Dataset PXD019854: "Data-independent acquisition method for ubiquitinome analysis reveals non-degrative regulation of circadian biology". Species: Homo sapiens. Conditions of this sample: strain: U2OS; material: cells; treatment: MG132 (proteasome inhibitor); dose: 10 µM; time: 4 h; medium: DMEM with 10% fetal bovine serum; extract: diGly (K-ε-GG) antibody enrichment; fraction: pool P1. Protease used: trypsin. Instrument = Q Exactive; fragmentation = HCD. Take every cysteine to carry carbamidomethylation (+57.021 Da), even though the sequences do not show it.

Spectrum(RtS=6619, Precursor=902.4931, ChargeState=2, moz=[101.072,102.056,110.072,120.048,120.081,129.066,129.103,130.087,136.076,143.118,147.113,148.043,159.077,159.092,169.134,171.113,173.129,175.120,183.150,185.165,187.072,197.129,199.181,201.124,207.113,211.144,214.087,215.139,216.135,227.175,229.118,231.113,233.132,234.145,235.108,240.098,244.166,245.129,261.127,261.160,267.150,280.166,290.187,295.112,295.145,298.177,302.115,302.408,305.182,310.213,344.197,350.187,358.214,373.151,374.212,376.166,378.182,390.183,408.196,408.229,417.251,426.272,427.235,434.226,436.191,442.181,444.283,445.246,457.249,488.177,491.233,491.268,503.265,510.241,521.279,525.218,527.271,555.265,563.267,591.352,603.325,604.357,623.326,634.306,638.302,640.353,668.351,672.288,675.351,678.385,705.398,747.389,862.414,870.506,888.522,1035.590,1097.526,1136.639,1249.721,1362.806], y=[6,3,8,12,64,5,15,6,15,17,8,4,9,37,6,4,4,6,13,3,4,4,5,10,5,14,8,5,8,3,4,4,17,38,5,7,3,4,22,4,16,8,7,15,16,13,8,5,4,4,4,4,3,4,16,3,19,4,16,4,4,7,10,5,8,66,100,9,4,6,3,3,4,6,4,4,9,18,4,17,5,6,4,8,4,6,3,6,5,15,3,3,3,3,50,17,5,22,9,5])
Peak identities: 147.113: y1 +K, 234.145: y2 +S, 444.283: y4 +PI, 591.352: y5 +F, 678.385: y6 +S, 888.522: y8 +PL, 1035.590: y9 +F, 1136.639: y10 +T, 1249.721: y11 +L, 1362.806: y12 +L, 295.145: b2 +FF, 442.181: b3 +M[Oxidation], 555.265: b4 +L, 668.351: b5 +L, 129.103: y1-H2O, 130.087: y1-NH3, 216.135: y2-H2O, 426.272: y4-H2O, 870.506: y8-H2O, 378.182: b3-CH4SO, 491.268: b4-CH4SO, 705.398: b6-CH4SO, 267.150: a2, 527.271: a4, 640.353: a5, 173.129: int(LS-CO), 183.150: int(PL-CO), 197.129: int(LT-H2O), 199.181: int(LL-CO), 201.124: int(LS), 207.113: int(SF-CO), 211.144: int(PL), 215.139: int(LT), 227.175: int(LL), 233.132: int(M[Oxidation]L-CO), 235.108: int(SF), 245.129: int(FP), 261.127: int(M[Oxidation]L), 280.166: int(PLS-H2O), 295.112: int(FM[Oxidation]), 298.177: int(PLS), 358.214: int(FPL), 374.212: int(M[Oxidation]LL), 408.196: int(FM[Oxidation]L), 445.246: int(FPLS), 521.279: int(FM[Oxidation]LL), 120.081: imm F
Top hit: FFM[Oxidation]LLTFPLSFPISK [0.99]
PTMs: oxidation on M3; Elemental formula: C91H134N16O20S; Error: +2.0 ppm; Bond coverage: 11 of 14; Source protein: Metal transporter CNNM4 (CNNM4, Q6P4Q7); Residues: 308-322; Protein's organism: Homo sapiens; Neutral mass: 1802.972 Da